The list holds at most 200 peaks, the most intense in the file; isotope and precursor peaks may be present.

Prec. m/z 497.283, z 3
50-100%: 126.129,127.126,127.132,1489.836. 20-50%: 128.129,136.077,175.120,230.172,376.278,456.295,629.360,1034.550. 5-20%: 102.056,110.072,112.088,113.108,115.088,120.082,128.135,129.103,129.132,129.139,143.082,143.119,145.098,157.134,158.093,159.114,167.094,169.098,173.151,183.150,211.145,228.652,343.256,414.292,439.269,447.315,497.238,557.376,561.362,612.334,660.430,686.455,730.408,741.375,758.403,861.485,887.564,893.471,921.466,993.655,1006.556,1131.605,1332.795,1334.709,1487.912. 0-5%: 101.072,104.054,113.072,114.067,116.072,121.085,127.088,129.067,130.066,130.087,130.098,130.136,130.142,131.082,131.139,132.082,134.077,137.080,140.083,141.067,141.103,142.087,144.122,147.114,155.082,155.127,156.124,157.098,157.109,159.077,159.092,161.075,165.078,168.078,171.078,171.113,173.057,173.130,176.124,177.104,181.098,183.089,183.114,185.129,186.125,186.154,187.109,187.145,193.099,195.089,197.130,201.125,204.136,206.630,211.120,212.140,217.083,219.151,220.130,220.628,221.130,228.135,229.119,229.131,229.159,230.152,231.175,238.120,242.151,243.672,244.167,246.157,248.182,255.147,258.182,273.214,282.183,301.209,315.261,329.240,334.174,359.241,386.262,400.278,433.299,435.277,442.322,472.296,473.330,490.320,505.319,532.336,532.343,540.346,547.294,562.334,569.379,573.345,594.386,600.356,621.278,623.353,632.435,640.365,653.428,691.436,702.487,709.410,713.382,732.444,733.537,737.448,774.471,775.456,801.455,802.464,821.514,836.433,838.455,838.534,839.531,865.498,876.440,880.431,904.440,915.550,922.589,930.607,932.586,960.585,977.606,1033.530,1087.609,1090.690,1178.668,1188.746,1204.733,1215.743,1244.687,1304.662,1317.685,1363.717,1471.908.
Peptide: [+229.1629]-ARGDEYLPLAR
Estimated probability: 0.99
Modifications: a TMT 6/10/11-plex tag on the N-terminus
Intensity explained: 59%
Bond coverage: 9 of 10
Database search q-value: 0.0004
From protein: Phosphogluconate dehydratase (edd1, Q0KCF2)
Neutral mass: 1488.827 Da
Order taken from the database: G3-D4
Peak assignments:
- tag reporter, 126.129
- tag reporter, 127.126
- tag reporter, 127.132
- p, 1489.836
- whole tag, 230.172
- y1, 175.120
- b4, 629.360
- tag reporter, 128.129
- b7, 1034.550
- imm. Y, 136.077
- y4, 456.295
- b6, 921.466
- b5, 758.403
- tag reporter, 128.135
- a7, 1006.556
- tag reporter, 129.132
- y1-NH3, 158.093
- imm. R-NH3, 112.088
- b5-NH3, 741.375
- a6, 893.471
- y7, 861.485
- a5, 730.408
- b8, 1131.605
- tag reporter, 129.139
- y4(2+), 228.652
- b4-NH3, 612.334
- imm. E, 102.056
- y4-NH3, 439.269
- y6, 732.444
- tag reporter, 130.142
- y5, 569.379
- y2-NH3, 229.131
- y3, 359.241
- y2, 246.157
- b6-NH3, 904.440
- b9, 1244.687
- whole tag+i, 231.175
- tag reporter, 130.136
- b1, 301.209
- tag reporter, 131.139
- int(PLA), 282.183
- a1, 273.214
- b2(2+), 229.159
- y1+i, 176.124
- y1-H2O, 157.109
- imm. Y+i, 137.080
- y9, 1033.530

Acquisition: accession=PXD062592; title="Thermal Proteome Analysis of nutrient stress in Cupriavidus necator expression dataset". Material from Cupriavidus necator H16 was analysed. Sample details: strain: H16; material: cells. The proteins underwent trypsin digestion. The experiment used Q Exactive as its mass spectrometer. Charge deconvolution was applied to those fragments whose charge was readable.